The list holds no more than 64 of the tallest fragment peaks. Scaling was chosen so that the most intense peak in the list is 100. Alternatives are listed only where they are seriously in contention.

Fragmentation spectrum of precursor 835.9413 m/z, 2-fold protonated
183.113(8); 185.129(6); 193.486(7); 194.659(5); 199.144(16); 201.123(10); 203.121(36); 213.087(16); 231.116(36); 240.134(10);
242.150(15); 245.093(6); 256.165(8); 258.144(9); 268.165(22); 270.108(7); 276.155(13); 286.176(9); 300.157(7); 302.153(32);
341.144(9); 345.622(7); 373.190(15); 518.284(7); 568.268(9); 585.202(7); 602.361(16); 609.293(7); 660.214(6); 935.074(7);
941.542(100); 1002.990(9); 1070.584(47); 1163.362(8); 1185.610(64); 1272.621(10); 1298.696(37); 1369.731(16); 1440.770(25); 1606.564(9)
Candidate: MVAALDEPLESNLLR (99%)
Formula: C72H123N19O24S
Calculated monoisotopic mass: 1669.8709 Da
Precursor error: -1.7 ppm
Explained intensity: 66%
Bonds covered: 7 of 14
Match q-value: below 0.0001
Measured neutral mass: 1669.868 Da
Assignments: int. AL = 185.129, a2 = 203.121, b2 = 231.116, int. VAA = 242.150, int. AAL = 256.165, int. ALD = 300.157, b3 = 302.153, b4 = 373.190, y5 = 602.361, y8 = 941.542, y9 = 1070.584, y10 = 1185.610, y11 = 1298.696, y12 = 1369.731, y13 = 1440.770

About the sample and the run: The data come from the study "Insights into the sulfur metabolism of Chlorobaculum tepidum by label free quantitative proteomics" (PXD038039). Taxon: Chlorobaculum tepidum TLS. Conditions of this sample: material: whole cell lysate; time: 40 hours post incubation. The digestion used trypsin. The method of fragmentation was HCD.